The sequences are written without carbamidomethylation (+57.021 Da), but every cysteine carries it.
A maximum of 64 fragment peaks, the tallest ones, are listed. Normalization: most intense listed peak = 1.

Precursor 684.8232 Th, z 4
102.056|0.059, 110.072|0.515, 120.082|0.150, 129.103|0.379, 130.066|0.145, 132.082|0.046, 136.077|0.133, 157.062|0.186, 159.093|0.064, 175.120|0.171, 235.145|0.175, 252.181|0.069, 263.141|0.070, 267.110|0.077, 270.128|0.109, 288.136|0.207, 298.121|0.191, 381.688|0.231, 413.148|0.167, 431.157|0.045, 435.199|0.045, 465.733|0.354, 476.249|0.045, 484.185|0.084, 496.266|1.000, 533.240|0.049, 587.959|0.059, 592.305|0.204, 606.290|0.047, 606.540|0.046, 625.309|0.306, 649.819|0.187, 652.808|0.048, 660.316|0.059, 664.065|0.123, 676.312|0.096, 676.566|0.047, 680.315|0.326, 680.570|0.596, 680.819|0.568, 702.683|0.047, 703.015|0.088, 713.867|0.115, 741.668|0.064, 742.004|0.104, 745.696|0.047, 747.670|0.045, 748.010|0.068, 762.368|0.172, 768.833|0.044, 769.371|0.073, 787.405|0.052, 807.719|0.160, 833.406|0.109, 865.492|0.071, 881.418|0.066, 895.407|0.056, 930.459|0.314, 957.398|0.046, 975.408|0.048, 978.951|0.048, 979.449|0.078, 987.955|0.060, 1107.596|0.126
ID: EWDAEKTDGMFKDGPVPAHEPSHR [99%]
Modifications: none
Theoretical neutral mass: 2735.2398 Da
Mass error: +8.7 ppm
Explained intensity: 75%
Protein match: Coiled-coil domain-containing protein 9 (CCDC9, Q9Y3X0)
Residues the ladder does not order: E1-W2, K6-D8, G9-M10, G14-V16, P21-H23
Peak annotations:
m/z 102.056: a1
m/z 110.072: immonium H
m/z 120.082: immonium F
m/z 159.093: immonium W
m/z 175.120: y1
m/z 267.110: int(HE)
m/z 288.136: a2
m/z 298.121: b2-H2O
m/z 381.688: y6²⁺
m/z 413.148: b3-H2O
m/z 431.157: b3
m/z 435.199: int(PAHE)
m/z 465.733: y8²⁺
m/z 476.249: y13³⁺
m/z 484.185: b4-H2O
m/z 496.266: y4
m/z 587.959: y16³⁺
m/z 592.305: y11²⁺
m/z 625.309: y5
m/z 649.819: y12²⁺
m/z 680.315: prec-H2O⁴⁺
m/z 680.570: prec-NH3⁴⁺
m/z 680.819: prec-NH3⁴⁺ M+1
m/z 702.683: y19³⁺
m/z 703.015: y19³⁺ M+1
m/z 713.867: y13²⁺
m/z 745.696: y20³⁺
m/z 747.670: b20³⁺
m/z 748.010: b20³⁺ M+1
m/z 762.368: y6
m/z 769.371: y21³⁺
m/z 787.405: y14²⁺
m/z 807.719: y22³⁺
m/z 833.406: y7
m/z 930.459: y8
m/z 957.398: b8-H2O
m/z 975.408: b8
m/z 978.951: b18-H2O²⁺
m/z 979.449: b18-NH3²⁺
m/z 987.955: b18²⁺

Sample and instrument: Biological source: Homo sapiens. Recorded for this sample: extract: whole proteome; method: triplex SILAC (light/medium/heavy), basic reversed-phase fractionation, Q Exactive; silac mix: light DMSO, medium lenalidomide 1 uM, heavy lenalidomide 10 uM; fraction: 20. Enzyme: trypsin. The data were collected using HCD fragmentation.